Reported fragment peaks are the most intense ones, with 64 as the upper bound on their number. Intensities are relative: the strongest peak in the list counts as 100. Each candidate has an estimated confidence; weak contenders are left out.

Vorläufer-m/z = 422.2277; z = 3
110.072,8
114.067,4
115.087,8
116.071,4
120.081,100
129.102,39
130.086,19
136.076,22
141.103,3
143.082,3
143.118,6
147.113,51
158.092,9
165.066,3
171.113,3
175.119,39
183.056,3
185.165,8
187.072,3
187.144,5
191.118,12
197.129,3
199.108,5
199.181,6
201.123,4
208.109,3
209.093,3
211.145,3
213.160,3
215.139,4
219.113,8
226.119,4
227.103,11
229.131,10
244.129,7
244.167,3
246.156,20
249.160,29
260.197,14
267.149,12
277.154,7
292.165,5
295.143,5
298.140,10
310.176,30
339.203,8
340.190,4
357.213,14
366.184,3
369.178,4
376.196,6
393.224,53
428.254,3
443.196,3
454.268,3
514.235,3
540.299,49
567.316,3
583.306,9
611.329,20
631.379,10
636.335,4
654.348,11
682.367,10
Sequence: DKLPEAAFFAR
Confidence: 0.98
Monoisotopic mass: 1263.6612 Da; Explained intensity: 59%; Backbone bonds with an ion: 9 of 10; Observed mass: 1263.661 Da; Residues whose order the peaks leave open: D1-K2
Ions assigned:
110.072,8 = unknown
114.067,4 = unknown
115.087,8 = int AA-CO
116.071,4 = unknown
120.081,100 = imm(F)
129.102,39 = unknown
130.086,19 = unknown
136.076,22 = unknown
141.103,3 = unknown
143.082,3 = int AA
143.118,6 = unknown
147.113,51 = unknown
158.092,9 = y1-NH3
165.066,3 = unknown
171.113,3 = unknown
175.119,39 = y1
183.056,3 = unknown
185.165,8 = unknown
187.072,3 = unknown
187.144,5 = unknown
191.118,12 = int AF-CO
197.129,3 = unknown
199.108,5 = unknown
199.181,6 = unknown
201.123,4 = unknown
208.109,3 = unknown
209.093,3 = unknown
211.145,3 = int LP
213.160,3 = unknown
215.139,4 = unknown
219.113,8 = int AF
226.119,4 = b2-H2O
227.103,11 = b2-NH3
229.131,10 = y2-NH3
244.129,7 = b2
244.167,3 = unknown
246.156,20 = y2
249.160,29 = unknown
260.197,14 = unknown
267.149,12 = int FF-CO
277.154,7 = unknown
292.165,5 = unknown
295.143,5 = int FF
298.140,10 = int PEA
310.176,30 = unknown
339.203,8 = b3-H2O
340.190,4 = b3-NH3
357.213,14 = b3
366.184,3 = int AFF
369.178,4 = int PEAA
376.196,6 = y3-NH3
393.224,53 = y3
428.254,3 = unknown
443.196,3 = unknown
454.268,3 = b4
514.235,3 = unknown
540.299,49 = y4
567.316,3 = unknown
583.306,9 = b5
611.329,20 = y5
631.379,10 = unknown
636.335,4 = b6-H2O
654.348,11 = b6
682.367,10 = y6

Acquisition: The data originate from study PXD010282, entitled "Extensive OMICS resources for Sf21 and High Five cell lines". The study covers Spodoptera frugiperda and Trichoplusia ni. Experimental condition: strain: Sf21; material: cells; extract: tryptic peptides, high pH reversed-phase prefractionated; method: MaxQuant Andromeda peak list, HCD FTMS. Proteolysis: trypsin. Fragment m/z values are singly charged equivalents where a charge could be assigned, and as recorded otherwise.